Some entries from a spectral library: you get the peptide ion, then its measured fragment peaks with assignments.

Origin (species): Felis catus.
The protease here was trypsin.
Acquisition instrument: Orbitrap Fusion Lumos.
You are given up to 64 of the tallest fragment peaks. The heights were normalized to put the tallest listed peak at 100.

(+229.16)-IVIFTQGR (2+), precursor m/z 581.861
{101.070, 11} [imm(Q)] {102.055, 8} {110.071, 11} {120.080, 14} [imm(F)] {136.075, 6} {158.092, 12} [y1-NH3] {175.118, 27} [y1] {175.156, 5} {193.161, 4} {230.170, 48} [intact tag]
{235.117, 5} {240.098, 5} {242.147, 16} {248.181, 5} {256.145, 9} {298.124, 5} {306.669, 12} {312.464, 5} {315.259, 20} [a1] {320.666, 14}
{329.179, 15} {343.170, 5} [y3-NH3] {343.253, 29} [b1] {370.697, 12} {374.223, 13} {376.275, 15} {384.695, 34} {420.733, 6} {434.729, 11} {442.322, 26} [b2]
{483.285, 10} {489.358, 8} {497.753, 6} {511.281, 17} {549.804, 9} {555.406, 31} [b3] {559.849, 8} {560.307, 5} {572.852, 7} [precursor-H2O^2+] {608.315, 12} [y5]
{632.344, 5} {640.324, 17} {647.355, 6} {648.357, 9} {690.968, 5} {702.474, 28} [b4] {721.399, 14} [y6] {759.388, 6} {776.394, 10} {777.398, 17}
{785.510, 9} [b5-H2O] {803.523, 6} [b5] {820.466, 44} [y7] {830.735, 5} {875.461, 13} {876.467, 16} {918.436, 6} {933.549, 18} {974.528, 6} {975.534, 8}
{988.595, 7} [b7] {1005.591, 13} {1006.587, 100} {1008.593, 39}
Reliability: 0.99